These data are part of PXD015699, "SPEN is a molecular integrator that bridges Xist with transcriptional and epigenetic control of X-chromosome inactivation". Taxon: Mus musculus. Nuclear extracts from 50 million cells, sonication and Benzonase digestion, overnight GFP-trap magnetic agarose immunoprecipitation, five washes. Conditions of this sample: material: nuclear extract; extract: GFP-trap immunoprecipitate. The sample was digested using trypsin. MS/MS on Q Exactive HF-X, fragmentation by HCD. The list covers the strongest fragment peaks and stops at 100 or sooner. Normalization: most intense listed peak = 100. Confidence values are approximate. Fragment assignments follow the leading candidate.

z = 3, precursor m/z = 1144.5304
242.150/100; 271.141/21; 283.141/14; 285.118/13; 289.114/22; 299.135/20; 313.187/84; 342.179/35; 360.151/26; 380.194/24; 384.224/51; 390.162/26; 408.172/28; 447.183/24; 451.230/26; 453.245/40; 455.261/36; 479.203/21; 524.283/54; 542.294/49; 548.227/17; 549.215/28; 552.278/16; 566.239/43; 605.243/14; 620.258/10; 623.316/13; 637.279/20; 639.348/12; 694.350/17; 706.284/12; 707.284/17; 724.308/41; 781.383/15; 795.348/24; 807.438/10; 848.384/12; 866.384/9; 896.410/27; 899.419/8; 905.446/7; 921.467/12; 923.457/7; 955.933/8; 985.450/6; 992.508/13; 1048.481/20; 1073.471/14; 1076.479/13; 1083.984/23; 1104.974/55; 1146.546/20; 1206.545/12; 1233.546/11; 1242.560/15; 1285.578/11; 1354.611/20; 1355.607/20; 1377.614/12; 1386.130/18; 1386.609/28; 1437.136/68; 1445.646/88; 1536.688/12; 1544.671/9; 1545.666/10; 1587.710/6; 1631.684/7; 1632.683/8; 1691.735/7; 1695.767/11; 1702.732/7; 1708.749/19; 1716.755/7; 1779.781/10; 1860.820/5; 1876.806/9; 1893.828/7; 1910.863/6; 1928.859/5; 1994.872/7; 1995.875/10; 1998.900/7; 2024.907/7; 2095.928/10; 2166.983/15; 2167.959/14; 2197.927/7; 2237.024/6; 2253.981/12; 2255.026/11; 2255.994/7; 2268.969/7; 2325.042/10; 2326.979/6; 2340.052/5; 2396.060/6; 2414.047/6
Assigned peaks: {"b2": 242.150, "y31^2": 1445.646, "b3": 313.187, "y31-NH3^2": 1437.136, "b6-H2O": 524.283, "b4": 384.224, "b6": 542.294, "y6": 566.239, "y8": 724.308, "b5": 455.261, "int QAAA": 342.179, "y4": 408.172, "y6-NH3": 549.215, "y4-H2O": 390.162, "int SASN": 360.151, "int PPANA": 451.230, "int PPAN": 380.194, "y9": 795.348, "int SNS": 289.114, "y5": 479.203, "int QAA": 271.141, "y7": 637.279, "y18": 1708.749, "y8-NH3": 707.284, "y6-H2O": 548.227, "int PPANAT": 552.278, "int PAN": 283.141, "b11": 992.508, "y16": 1536.688, "b10": 921.467, "y10-H2O": 848.384, "b7": 639.348, "b9": 807.438, "y21 isotope": 1995.875, "y19": 1779.781, "y7-NH3": 620.258, "y10": 866.384, "y20-NH3": 1876.806, "y18-NH3": 1691.735, "y21": 1994.872, "y20": 1893.828, "b24": 2237.024}
Putative peptide: IQAAASPPANATAASDTNAGDRGQTNNAASASASNST
Conf.: very strong
Modified residues: none; Precursor mass error: +3.3 ppm; Explained intensity: 61%; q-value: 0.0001; Species: Mus musculus; Measured neutral mass: 3430.569 Da; Order not fixed by the main ion series: I1-Q2, P8-A9, T12-D16, G20-D21, R22-Q24, T25-N27, S34-T37